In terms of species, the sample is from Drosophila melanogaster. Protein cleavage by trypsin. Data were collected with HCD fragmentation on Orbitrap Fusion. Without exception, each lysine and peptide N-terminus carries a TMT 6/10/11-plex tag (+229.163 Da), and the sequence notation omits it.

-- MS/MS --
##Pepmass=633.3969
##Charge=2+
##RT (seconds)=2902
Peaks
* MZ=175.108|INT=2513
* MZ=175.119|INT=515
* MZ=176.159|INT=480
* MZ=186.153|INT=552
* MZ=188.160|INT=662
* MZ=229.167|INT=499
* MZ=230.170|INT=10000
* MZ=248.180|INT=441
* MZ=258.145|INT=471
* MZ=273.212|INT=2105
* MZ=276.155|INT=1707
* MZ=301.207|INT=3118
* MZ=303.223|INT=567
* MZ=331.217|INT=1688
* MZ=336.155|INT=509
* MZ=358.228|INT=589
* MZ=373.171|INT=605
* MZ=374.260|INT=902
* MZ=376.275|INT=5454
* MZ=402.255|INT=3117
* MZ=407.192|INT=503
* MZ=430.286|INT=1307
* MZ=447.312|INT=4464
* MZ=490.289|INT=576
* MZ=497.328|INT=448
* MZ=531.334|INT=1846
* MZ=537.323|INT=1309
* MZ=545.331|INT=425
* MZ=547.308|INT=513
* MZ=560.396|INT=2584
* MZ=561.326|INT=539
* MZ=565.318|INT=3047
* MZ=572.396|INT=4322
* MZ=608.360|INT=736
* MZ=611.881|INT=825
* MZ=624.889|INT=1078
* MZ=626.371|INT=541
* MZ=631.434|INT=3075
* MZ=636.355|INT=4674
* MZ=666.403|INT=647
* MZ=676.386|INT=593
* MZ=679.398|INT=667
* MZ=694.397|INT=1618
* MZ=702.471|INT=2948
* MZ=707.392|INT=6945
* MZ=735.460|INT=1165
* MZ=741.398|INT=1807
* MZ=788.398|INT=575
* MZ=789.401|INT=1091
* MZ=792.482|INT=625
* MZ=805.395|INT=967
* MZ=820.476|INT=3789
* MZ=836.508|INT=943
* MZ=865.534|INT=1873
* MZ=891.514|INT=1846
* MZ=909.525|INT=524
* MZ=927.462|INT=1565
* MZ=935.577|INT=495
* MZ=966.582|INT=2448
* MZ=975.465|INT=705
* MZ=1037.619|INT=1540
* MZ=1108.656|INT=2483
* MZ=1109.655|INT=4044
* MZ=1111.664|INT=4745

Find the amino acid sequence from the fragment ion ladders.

For the precursor at m/z 633.3969 in charge state 2+, the neutral mass is 1264.779 Da.

The y series is read from the C-terminus and starts from water plus a proton (19.018):
y1 376.275: +357.257 = K(+229.16)
y3 572.396: +196.121 = a gap (could be P + V, in either order)
y4 735.460: +163.064 = Y
y5 836.508: +101.048 = T
y6 935.577: +99.069 = V
MH+ - last y ion: 330.21 = T with the terminal +229.16

Take a proton (1.007) as the start and read the b series from the N-terminus:
b1 331.217: +330.210 = T with the terminal +229.16
b2 430.286: +99.069 = V
b3 531.334: +101.048 = T
b4 694.397: +163.063 = Y
The gap from the last b ion to the whole peptide (MH+, less water) is 553.38, which corresponds to a gap, not read here

Sequence with mass gaps: TVTY(196.121 Da)K.

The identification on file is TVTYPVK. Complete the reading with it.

The gap of 196.121 is PV, calculated 196.121.
Total: 1264.780 Da calculated, 1264.779 Da from the precursor.

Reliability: almost certain, 98%
Annotated peaks: 376.275 y1 +K; 572.396 y3 +PV; 735.460 y4 +Y; 836.508 y5 +T; 935.577 y6 +V; 331.217 b1 +T; 430.286 b2 +V; 531.334 b3 +T; 694.397 b4 +Y; 676.386 b4-H2O; 303.223 a1; 666.403 a4; 624.889 prec-NH3^2+; 230.170 cleaved tag
Looks chimeric with: ATYAAIAK (2+), giving 402.255 b2; 447.312 y2; 560.396 y3; 565.318 b3; 631.434 y4; 636.355 b4; 702.471 y5; 707.392 b5; 820.476 b6; 865.534 y6; 891.514 b7; 966.582 y7